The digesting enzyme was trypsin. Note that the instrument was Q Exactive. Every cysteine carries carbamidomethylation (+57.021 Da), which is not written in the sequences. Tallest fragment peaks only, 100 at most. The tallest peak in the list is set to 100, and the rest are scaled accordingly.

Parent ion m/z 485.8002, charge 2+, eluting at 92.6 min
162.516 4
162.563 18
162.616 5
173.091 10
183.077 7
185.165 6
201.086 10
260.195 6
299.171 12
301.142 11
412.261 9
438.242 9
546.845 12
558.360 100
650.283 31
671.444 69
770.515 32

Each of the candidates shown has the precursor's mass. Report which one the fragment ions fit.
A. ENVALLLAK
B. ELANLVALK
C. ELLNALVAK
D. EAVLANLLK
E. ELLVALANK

D. Compare the matched b and y ions: 0 for A, 1 for B, 0 for C, 5 for D and 0 for E.

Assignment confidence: 99%
Ions assigned: 558.360 y5, 671.444 y6, 770.515 y7, 299.171 LAN internal, 201.086 b2, 173.091 a2, 183.077 b2-H2O, 260.195 y2